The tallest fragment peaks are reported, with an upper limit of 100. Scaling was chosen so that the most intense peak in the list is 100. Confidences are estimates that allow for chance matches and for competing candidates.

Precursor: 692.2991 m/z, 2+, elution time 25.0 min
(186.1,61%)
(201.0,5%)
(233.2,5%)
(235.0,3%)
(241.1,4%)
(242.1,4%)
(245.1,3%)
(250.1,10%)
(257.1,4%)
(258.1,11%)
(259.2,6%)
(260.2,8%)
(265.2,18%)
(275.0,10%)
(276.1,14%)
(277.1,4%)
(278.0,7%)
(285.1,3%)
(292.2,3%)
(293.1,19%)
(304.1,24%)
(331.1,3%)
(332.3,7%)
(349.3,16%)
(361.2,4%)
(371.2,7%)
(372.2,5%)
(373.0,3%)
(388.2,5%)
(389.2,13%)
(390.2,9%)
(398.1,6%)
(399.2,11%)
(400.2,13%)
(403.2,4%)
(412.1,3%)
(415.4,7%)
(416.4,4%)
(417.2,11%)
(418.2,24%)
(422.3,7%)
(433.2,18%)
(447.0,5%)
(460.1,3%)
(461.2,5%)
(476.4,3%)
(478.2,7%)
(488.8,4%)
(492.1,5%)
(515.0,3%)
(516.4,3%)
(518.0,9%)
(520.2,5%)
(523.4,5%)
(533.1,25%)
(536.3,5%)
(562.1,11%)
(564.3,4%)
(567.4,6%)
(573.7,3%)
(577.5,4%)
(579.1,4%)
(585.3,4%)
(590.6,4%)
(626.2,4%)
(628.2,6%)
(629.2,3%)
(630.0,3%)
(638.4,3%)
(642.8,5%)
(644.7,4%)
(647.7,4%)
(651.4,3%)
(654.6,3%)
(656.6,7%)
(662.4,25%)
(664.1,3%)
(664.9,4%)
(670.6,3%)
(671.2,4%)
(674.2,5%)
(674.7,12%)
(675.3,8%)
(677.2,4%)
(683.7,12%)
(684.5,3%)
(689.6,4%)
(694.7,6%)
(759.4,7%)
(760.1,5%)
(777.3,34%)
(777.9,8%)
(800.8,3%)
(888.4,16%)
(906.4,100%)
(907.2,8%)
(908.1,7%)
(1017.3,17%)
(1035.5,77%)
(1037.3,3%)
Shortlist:
- ANYEEDEN[Deamidated]GTIK, probability 0.99
Mods: deamidation on N8 | Molecular formula: C57H86N14O26 | Monoisotopic mass: 1382.5838 Da | Mass error: -0.1 ppm | Share of listed intensity explained: 47% | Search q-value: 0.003 | From protein: M-phase phosphoprotein 6 (Mphosph6, Q9D1Q1) | Protein positions: 137-148 | Protein's organism: Mus musculus | Observed mass: 1382.584 Da
Fragment annotation: 186.1 is b2 | 260.2 is y2 | 331.1 is b3-18 | 349.3 is b3 | 361.2 is y3 | 389.2 is y7^2+ | 400.2 is y4-18 | 418.2 is y4 | 460.1 is b4-18 | 461.2 is b4-17 | 478.2 is b4 | 533.1 is y5 | 662.4 is y6 | 759.4 is y7-18 | 777.3 is y7 | 888.4 is y8-18 | 906.4 is y8 | 907.2 is y8 M+1 | 1035.5 is y9

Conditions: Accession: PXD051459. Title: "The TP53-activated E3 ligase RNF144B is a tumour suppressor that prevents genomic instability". Sample organism: Mus musculus. Recorded for this sample: material: oncogene-expressing (E1A, HRas G12V) mouse embryonic fibroblasts; genotype: control shRNA (Renilla); medium: DMEM with 10% FBS. The digestion used trypsin. Acquired on Orbitrap Eclipse with HCD. Fragments were measured at unit resolution, so match them within 0.5 m/z.